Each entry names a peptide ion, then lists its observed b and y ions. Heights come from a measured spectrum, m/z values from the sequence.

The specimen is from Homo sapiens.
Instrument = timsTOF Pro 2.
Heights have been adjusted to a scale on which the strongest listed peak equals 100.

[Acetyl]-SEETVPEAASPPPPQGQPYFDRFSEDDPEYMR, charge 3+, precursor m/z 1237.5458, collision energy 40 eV
• 489.183	38 [b4+]
• 571.227	57 [y9++]
• 588.251	98 [b5+]
• 695.318	46 [y5+]
• 810.345	30 [y6+]
• 814.346	36 [b7+]
• 885.384	32 [b8+]
• 956.421	59 [b9+]
• 983.917	31 [y15++]
• 1043.453	100 [b10+]
• 1047.947	42 [y16++]
• 1140.505	31 [b11+]
• 1212.061	36 [b22++]
• 1237.540	60 [y20++]
• 1237.558	80 [b12+]
• 1286.066	55 [y21++]
• 1334.592	85 [y22++]
• 1334.611	35 [b13+]
• 1378.108	42 [y23++]
• 1449.145	39 [y25++]
• 1562.193	63 [y27++]

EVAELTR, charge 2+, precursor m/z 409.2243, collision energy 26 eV
• 229.118	7 [b2+]
• 276.167	13 [y2+]
• 389.251	71 [y3+]
• 429.198	15 [b4+]
• 518.293	54 [y4+]
• 589.330	100 [y5+]
• 688.399	16 [y6+]

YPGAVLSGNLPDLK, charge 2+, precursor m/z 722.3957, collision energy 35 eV
• 260.197	72 [y2+]
• 472.277	100 [y4+]
• 488.250	52 [b5+]
• 585.361	57 [y5+]
• 601.334	45 [b6+]
• 688.366	75 [b7+]
• 699.404	52 [y6+]
• 756.425	65 [y7+]
• 843.457	66 [y8+]
• 859.431	40 [b9+]
• 956.541	60 [y9+]
• 972.515	41 [b10+]
• 1055.609	40 [y10+]
• 1183.668	52 [y12+]
• 1184.595	29 [b12+]

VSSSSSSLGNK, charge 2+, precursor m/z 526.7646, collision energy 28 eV
• 274.140	23 [b3+]
• 318.177	24 [y3+]
• 431.261	24 [y4+]
• 518.293	13 [y5+]
• 605.325	24 [y6+]
• 622.268	23 [b7+]
• 692.357	28 [y7+]
• 735.352	12 [b8+]
• 779.389	68 [y8+]
• 792.373	21 [b9+]
• 866.421	100 [y9+]
• 906.416	21 [b10+]
• 953.453	62 [y10+]

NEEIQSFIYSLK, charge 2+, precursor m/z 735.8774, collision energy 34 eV
• 244.093	49 [b2+]
• 260.197	19 [y2+]
• 347.229	38 [y3+]
• 373.135	100 [b3+]
• 486.219	98 [b4+]
• 510.292	62 [y4+]
• 614.278	29 [b5+]
• 623.376	33 [y5+]
• 701.310	14 [b6+]
• 770.445	35 [y6+]
• 848.378	18 [b7+]
• 857.477	43 [y7+]
• 961.463	16 [b8+]
• 985.535	61 [y8+]
• 1098.619	28 [y9+]
• 1124.526	16 [b9+]
• 1211.558	8 [b10+]
• 1227.662	25 [y10+]

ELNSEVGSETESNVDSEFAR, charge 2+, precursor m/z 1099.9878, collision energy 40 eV
• 246.156	58 [y2+]
• 357.177	61 [b3+]
• 573.251	26 [b5+]
• 609.299	42 [y5+]
• 672.320	36 [b6+]
• 724.326	100 [y6+]
• 729.341	60 [b7+]
• 816.373	10 [b8+]
• 823.394	35 [y7+]
• 937.437	58 [y8+]
• 945.416	52 [b9+]
• 1024.469	66 [y9+]
• 1046.464	22 [b10+]
• 1254.560	15 [y11+]
• 1475.650	42 [b14+]
• 1527.656	33 [y14+]

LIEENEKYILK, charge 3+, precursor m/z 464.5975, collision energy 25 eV
• 260.197	9 [y2+]
• 356.218	12 [b3+]
• 373.281	14 [y3+]
• 454.266	11 [y7++]
• 518.787	24 [y8++]
• 536.344	17 [y4+]
• 583.309	100 [y9++]
• 599.304	7 [b5+]
• 623.340	2 [b10++]
• 639.851	53 [y10++]
• 664.439	21 [y5+]
• 793.482	9 [y6+]
• 856.441	2 [b7+]
• 907.525	16 [y7+]
• 1019.504	12 [b8+]
• 1036.567	4 [y8+]
• 1132.589	7 [b9+]

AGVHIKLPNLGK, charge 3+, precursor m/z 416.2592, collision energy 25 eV
• 204.134	23 [y2+]
• 264.661	54 [y5++]
• 317.218	14 [y3+]
• 360.232	29 [b7++]
• 365.193	84 [b4+]
• 408.758	44 [b8++]
• 431.261	37 [y4+]
• 441.792	41 [y8++]
• 465.780	46 [b9++]
• 478.277	16 [b5+]
• 510.322	57 [y9++]
• 522.322	12 [b10++]
• 528.314	100 [y5+]
• 559.856	39 [y10++]
• 588.367	22 [y11++]
• 606.372	29 [b6+]
• 641.398	42 [y6+]
• 719.456	46 [b7+]
• 769.493	53 [y7+]
• 816.509	14 [b8+]
• 882.577	36 [y8+]
• 1019.636	12 [y9+]

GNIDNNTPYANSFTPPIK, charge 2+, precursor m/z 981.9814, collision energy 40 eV
• 357.250	41 [y3+]
• 454.302	100 [y4+]
• 514.226	30 [b5+]
• 555.350	26 [y5+]
• 628.269	16 [b6+]
• 702.419	21 [y6+]
• 729.316	69 [b7+]
• 789.451	21 [y7+]
• 826.369	5 [b8+]
• 903.493	42 [y8+]
• 989.432	23 [b9+]
• 1060.469	6 [b10+]
• 1137.594	5 [y10+]
• 1234.647	30 [y11+]
• 1335.694	12 [y12+]
• 1449.737	21 [y13+]
• 1509.661	25 [b14+]

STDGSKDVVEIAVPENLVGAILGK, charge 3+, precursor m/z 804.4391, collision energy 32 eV
• 361.135	3 [b4+]
• 448.167	9 [b5+]
• 501.340	15 [y5+]
• 555.830	51 [y11++]
• 558.361	16 [y6+]
• 566.280	59 [b11++]
• 601.799	100 [b12++]
• 605.364	25 [y12++]
• 640.882	25 [y13++]
• 651.333	51 [b13++]
• 657.429	3 [y7+]
• 697.424	9 [y14++]
• 699.859	23 [b14++]
• 770.513	9 [y8+]
• 790.358	8 [b8+]
• 877.944	29 [b17++]
• 884.556	15 [y9+]
• 889.426	13 [b9+]
• 927.478	18 [b18++]
• 991.508	16 [b20++]
• 1013.599	19 [y10+]
• 1018.469	12 [b10+]
• 1110.652	50 [y11+]
• 1112.115	19 [y22++]
• 1131.553	16 [b11+]
• 1202.590	17 [b12+]
• 1209.720	18 [y12+]
• 1280.757	9 [y13+]
• 1301.658	20 [b13+]